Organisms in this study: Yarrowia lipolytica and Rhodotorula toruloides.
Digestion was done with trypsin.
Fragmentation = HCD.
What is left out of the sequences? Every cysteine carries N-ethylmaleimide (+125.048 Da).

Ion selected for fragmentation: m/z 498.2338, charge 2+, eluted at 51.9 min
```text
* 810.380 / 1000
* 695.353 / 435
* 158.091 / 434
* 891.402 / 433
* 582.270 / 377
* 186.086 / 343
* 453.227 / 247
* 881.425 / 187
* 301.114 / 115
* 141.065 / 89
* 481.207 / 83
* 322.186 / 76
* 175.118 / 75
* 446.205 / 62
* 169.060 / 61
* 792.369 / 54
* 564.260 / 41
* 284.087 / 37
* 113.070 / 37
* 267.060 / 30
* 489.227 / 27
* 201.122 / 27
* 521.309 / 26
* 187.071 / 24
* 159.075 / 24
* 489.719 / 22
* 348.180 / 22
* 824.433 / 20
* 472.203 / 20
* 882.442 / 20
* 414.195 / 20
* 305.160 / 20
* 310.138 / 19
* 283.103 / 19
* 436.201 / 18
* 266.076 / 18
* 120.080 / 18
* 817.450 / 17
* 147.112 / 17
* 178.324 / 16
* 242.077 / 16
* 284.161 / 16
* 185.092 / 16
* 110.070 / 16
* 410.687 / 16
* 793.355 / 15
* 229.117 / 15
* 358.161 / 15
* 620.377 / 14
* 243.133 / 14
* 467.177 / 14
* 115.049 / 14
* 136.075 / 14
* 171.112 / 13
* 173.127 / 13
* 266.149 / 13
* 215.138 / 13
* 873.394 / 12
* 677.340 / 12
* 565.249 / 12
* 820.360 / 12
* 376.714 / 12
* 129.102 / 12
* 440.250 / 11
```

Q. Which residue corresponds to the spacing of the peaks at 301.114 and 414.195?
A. The residue matching the gap of 113.081 is leucine or isoleucine (L/I), residue mass 113.084.

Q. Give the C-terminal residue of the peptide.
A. R, that is, arginine.

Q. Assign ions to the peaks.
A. 175.118 -> y1 +R | 322.186 -> y2 +F | 453.227 -> y3 +M | 582.270 -> y4 +E | 695.353 -> y5 +L | 348.180 -> y5++ | 810.380 -> y6 +D | 186.086 -> b2 +NA | 301.114 -> b3 +D | 414.195 -> b4 +L | 305.160 -> y2-NH3 | 436.201 -> y3-NH3 | 564.260 -> y4-H2O | 677.340 -> y5-H2O | 792.369 -> y6-H2O | 793.355 -> y6-NH3 | 169.060 -> b2-NH3 | 283.103 -> b3-H2O | 284.087 -> b3-NH3 | 158.091 -> a2 | 489.227 -> precursor-H2O++ | 489.719 -> precursor-NH3++ | 159.075 -> internal AD-CO | 187.071 -> internal AD | 201.122 -> internal DL-CO | 215.138 -> internal LE-CO | 229.117 -> internal DL | 243.133 -> internal LE | 358.161 -> internal DLE | 120.080 -> imm. F

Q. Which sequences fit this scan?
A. NADLEMFR, firm